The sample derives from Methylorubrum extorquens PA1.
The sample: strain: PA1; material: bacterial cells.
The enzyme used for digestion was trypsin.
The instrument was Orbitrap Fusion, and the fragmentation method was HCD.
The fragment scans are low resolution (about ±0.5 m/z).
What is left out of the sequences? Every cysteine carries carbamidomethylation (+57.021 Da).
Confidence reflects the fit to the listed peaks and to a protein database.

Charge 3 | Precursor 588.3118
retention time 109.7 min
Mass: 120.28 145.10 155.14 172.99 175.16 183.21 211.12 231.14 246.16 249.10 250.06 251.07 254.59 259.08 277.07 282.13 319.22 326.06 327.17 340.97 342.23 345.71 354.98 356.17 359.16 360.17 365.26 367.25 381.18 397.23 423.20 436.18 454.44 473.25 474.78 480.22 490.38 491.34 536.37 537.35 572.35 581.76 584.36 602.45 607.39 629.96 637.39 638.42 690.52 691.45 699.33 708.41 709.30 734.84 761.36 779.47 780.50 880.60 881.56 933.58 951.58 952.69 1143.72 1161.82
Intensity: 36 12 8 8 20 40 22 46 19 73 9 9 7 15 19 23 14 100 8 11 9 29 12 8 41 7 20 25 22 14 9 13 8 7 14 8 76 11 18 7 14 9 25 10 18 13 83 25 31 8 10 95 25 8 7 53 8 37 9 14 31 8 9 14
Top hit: EFPLDPLATAAFMLAR
How sure: 99%
Mods: none | Elemental formula: C82H127N19O22S | Monoisotopic mass: 1761.9124 Da | Error: +0.7 ppm | Matched intensity: 60% | Bonds covered: 12 of 15 | Observed mass: 1761.914 Da | Order taken from the database: E1-F2, P3-D5
Peak labels: 120.28: imm(F) | 175.16: y1 | 246.16: y2 | 249.10: a2 | 259.08: b2-H2O | 277.07: b2 | 319.22: y5++ | 342.23: y3-NH3 | 354.98: y6++ | 359.16: y3 | 360.17: y3 isotope | 473.25: y4-NH3 | 490.38: y4 | 491.34: y4 isotope | 572.35: y11-H2O++ | 584.36: b5-H2O | 602.45: b5 | 629.96: y12-H2O++ | 637.39: y5 | 638.42: y5 isotope | 699.33: b6 | 708.41: y6 | 709.30: y6 isotope | 761.36: y7-H2O | 779.47: y7 | 780.50: y7 isotope | 880.60: y8 | 881.56: y8 isotope | 933.58: y9-H2O | 951.58: y9 | 952.69: y9 isotope | 1143.72: y11-H2O | 1161.82: y11